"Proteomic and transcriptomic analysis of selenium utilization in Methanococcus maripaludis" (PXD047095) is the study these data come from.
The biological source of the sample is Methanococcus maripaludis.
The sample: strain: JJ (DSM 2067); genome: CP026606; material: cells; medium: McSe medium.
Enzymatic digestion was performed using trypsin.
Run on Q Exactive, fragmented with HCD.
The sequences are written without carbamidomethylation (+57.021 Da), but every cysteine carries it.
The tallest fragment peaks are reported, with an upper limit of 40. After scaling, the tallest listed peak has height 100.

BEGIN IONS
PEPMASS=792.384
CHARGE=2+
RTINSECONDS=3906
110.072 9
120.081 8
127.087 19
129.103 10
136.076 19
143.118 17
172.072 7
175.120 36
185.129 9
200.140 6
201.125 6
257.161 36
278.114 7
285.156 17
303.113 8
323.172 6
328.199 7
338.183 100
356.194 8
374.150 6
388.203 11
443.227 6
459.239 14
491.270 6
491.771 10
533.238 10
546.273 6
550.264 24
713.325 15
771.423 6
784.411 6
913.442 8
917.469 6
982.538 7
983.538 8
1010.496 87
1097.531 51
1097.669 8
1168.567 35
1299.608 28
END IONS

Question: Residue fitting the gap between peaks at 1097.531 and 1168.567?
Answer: The distance between the peaks is 71.036, which fits the residue mass of alanine (A), 71.037.

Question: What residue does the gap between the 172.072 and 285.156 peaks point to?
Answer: That is a gap of 113.084, so it matches leucine or isoleucine (L/I) (residue mass 113.084).

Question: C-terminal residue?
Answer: Arginine, symbol R.

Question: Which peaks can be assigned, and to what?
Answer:
175.120,y1
338.183,y2
550.264,y4
713.325,y5
913.442,y7
1010.496,y8
1097.531,y9
1168.567,y10
1299.608,y11
172.072,b3
285.156,b4
533.238,y4-17
257.161,a4
201.125,internal SL
136.076,immonium Y

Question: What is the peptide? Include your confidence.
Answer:
1. GGGIMASPSLYPDYR	0.99

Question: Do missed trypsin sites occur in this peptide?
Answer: The peptide contains none.